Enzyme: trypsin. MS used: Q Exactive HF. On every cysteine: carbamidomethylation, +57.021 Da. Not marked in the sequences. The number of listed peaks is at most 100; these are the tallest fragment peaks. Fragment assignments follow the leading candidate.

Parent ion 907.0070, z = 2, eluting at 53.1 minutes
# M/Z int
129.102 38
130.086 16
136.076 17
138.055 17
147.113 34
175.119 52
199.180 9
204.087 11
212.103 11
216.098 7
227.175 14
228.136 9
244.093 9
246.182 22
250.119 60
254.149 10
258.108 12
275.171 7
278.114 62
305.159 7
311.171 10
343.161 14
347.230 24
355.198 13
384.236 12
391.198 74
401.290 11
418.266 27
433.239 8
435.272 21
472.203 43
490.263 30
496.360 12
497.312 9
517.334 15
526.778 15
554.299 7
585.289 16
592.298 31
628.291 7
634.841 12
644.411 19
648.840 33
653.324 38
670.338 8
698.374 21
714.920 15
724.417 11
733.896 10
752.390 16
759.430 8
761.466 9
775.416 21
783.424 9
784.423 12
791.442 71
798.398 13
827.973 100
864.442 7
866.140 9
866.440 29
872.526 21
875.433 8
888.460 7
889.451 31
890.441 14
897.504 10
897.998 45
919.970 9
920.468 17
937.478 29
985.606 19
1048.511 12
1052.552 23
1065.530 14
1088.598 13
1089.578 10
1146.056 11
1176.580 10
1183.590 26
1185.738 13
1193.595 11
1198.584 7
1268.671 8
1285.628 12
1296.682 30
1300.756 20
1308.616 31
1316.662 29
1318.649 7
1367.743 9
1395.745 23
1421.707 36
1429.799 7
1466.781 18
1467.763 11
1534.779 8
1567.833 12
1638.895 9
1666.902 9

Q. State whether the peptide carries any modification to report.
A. No, none.

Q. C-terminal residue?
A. It is lysine (K).

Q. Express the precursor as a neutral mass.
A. 1811.999 Da; that is (m/z − 1.00728) times 2.

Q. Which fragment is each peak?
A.
- y1 +K, 147.113
- y2 +V, 246.182
- y3 +T, 347.230
- y4 +A, 418.266
- y5 +V, 517.334
- y7 +MI, 761.466
- b2 +LN, 228.136
- b3 +R, 384.236
- b11, 1052.552
- b11++, 526.778
- b12 +M, 1183.590
- b12++, 592.298
- b13 +I, 1296.682
- b13++, 648.840
- b14 +V, 1395.745
- b14++, 698.374
- b15 +A, 1466.781
- b15++, 733.896
- b16 +T, 1567.833
- b16++, 784.423
- b17 +V, 1666.902
- y1-H2O, 129.102
- y1-NH3, 130.086
- b16-H2O++, 775.416
- a14, 1367.743
- a17, 1638.895
- prec-H2O++, 897.998
- int. AGS, 216.098

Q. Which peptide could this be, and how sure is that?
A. LNRLPAAGSGDMIVATVK (0.99)
Likely interfering peptide: NYILDQQANVYGSAQK/2 at m/z 906.45, with y2 275.171, b2 278.114, b3 391.198, y4 433.239, y5 490.263, y6 653.324, y7 752.390, y8 866.440, b7 875.433, y9 937.478, y10 1065.530, y11 1193.595, y12 1308.616, y13 1421.707, y14 1534.779